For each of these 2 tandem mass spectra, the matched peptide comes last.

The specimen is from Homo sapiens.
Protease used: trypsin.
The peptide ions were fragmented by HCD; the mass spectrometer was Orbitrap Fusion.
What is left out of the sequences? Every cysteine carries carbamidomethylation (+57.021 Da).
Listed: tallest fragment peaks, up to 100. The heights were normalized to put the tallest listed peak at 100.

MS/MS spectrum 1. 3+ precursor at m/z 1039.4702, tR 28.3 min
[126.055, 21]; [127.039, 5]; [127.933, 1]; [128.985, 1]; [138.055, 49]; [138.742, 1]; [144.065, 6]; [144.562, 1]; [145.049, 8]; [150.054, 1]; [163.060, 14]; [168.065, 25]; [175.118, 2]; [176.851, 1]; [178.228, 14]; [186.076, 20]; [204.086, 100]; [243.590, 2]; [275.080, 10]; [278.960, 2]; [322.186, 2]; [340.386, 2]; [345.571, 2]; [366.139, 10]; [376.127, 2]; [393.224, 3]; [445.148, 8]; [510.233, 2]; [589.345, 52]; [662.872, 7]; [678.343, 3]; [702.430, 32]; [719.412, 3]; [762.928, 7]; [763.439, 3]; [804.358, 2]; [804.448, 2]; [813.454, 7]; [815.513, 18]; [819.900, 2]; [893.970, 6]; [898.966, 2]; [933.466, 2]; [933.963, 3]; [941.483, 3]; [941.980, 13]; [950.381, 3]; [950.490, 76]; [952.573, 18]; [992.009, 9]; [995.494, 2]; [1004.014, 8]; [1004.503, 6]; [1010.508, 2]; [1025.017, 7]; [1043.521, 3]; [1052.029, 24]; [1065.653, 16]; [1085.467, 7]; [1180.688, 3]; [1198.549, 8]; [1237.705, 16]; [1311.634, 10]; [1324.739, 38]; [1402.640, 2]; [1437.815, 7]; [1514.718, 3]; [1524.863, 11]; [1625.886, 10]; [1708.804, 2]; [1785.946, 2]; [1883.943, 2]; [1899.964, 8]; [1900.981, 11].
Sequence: N[+1216.4229]CTSISGDLHILPVAFR (0.90)
Calculated monoisotopic mass: 3115.3901 Da
From protein: Epidermal growth factor receptor (EGFR, P00533)
Organism: Homo sapiens
Fragment ions: 175.118 = y1+, 322.186 = y2+, 393.224 = y3+, 589.345 = y5+, 702.430 = y6+, 815.513 = y7+, 952.573 = y8+, 1065.653 = y9+, 1180.688 = y10+, 1237.705 = y11+, 1324.739 = y12+, 662.872 = y12++, 1437.815 = y13+, 719.412 = y13++, 1524.863 = y14+, 762.928 = y14++, 1625.886 = y15+, 813.454 = y15++, 1785.946 = y16+, 275.080 = b2+, 376.127 = b3+, 1085.467 = b10+, 1198.549 = b11+, 1311.634 = b12+, 804.448 = y15-H2O++, 445.148 = b4-H2O+, 138.055 = HexNAc fragment oxonium, 144.065 = HexNAc fragment oxonium, 168.065 = HexNAc-2H2O oxonium, 186.076 = HexNAc-H2O oxonium, 204.086 = HexNAc oxonium, 366.139 = HexHexNAc oxonium, 950.490 = Y0++, 1052.029 = Y1++, 1899.964 = Y0+, 1900.981 = Y0+ isotope

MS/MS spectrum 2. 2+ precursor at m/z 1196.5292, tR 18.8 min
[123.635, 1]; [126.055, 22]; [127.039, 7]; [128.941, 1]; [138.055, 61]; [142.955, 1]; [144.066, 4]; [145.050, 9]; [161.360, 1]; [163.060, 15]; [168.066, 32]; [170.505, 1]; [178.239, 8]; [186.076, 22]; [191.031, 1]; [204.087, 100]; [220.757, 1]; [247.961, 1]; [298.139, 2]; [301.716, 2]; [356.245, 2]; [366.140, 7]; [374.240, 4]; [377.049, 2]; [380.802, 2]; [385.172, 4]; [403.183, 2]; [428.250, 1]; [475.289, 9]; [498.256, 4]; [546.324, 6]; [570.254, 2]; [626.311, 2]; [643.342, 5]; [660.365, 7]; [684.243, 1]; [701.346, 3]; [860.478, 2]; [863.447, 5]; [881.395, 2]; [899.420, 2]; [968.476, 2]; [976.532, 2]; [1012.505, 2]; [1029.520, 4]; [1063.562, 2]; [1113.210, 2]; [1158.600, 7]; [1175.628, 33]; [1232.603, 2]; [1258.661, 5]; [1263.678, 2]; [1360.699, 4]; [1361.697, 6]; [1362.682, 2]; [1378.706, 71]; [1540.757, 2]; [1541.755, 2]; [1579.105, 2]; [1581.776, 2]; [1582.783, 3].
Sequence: DSLSIN[+1216.4229]ATNIK (0.90)
Calculated monoisotopic mass: 2391.0422 Da
From protein: Epidermal growth factor receptor (EGFR, P00533)
Organism: Homo sapiens
Fragment ions: 374.240 = y3+, 475.289 = y4+, 546.324 = y5+, 660.365 = y6+, 860.478 = y8+, 403.183 = b4+, 701.346 = b7+, 1029.520 = b10+, 643.342 = y6-NH3+, 298.139 = b3-H2O+, 385.172 = b4-H2O+, 498.256 = b5-H2O+, 899.420 = b9-NH3+, 1012.505 = b10-NH3+, 138.055 = HexNAc fragment oxonium, 144.066 = HexNAc fragment oxonium, 168.066 = HexNAc-2H2O oxonium, 186.076 = HexNAc-H2O oxonium, 204.087 = HexNAc oxonium, 366.140 = HexHexNAc oxonium, 1175.628 = Y0+, 1378.706 = Y1+, 1581.776 = Y2+, 428.250 = internal-LSIN, 1582.783 = Y2+ isotope